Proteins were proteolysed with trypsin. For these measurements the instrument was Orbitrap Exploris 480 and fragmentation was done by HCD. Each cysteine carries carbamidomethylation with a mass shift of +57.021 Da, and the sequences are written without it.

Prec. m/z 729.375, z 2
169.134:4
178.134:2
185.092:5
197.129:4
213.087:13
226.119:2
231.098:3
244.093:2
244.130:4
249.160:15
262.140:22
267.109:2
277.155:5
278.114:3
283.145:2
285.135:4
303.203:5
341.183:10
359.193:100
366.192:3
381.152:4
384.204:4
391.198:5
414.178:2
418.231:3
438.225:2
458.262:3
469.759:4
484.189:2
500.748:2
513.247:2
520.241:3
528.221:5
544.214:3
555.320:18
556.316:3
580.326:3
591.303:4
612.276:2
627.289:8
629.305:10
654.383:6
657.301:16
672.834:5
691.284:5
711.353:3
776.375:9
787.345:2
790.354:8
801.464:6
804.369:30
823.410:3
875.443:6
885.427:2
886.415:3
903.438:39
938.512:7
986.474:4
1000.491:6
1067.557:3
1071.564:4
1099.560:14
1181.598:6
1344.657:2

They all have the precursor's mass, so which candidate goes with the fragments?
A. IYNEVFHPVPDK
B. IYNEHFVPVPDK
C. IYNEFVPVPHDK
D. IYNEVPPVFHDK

It's B: IYNEHFVPVPDK.

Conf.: 0.99
Peak labels: 359.193 -> y3; 903.438 -> b7; 804.369 -> b6; 262.140 -> y2; 555.320 -> y5; 657.301 -> b5; 249.160 -> a2; 1099.560 -> b9; 213.087 -> internal PD; 629.305 -> a5; 341.183 -> y3-H2O; 776.375 -> a6; 938.512 -> y8; 1181.598 -> y10; 1000.491 -> b8; 654.383 -> y6; 875.443 -> a7; 528.221 -> internal NEHF; 277.155 -> b2; 672.834 -> y11++; 391.198 -> b3; 185.092 -> internal PD-CO; 285.135 -> internal HF; 384.204 -> internal HFV; 244.130 -> y2-H2O; 469.759 -> y8++; 381.152 -> internal NEH; 169.134 -> internal VP-CO; 1071.564 -> a9; 197.129 -> internal VP; 591.303 -> y10++; 458.262 -> y4; 886.415 -> b7-NH3; 278.114 -> internal YN; 1067.557 -> y9; 520.241 -> b4; 544.214 -> internal YNEH; 414.178 -> internal EHF; 267.109 -> internal EH; 244.093 -> internal NE; 885.427 -> b7-H2O; 1344.657 -> y11; 787.345 -> b6-NH3; 513.247 -> internal EHFV; 500.748 -> b8++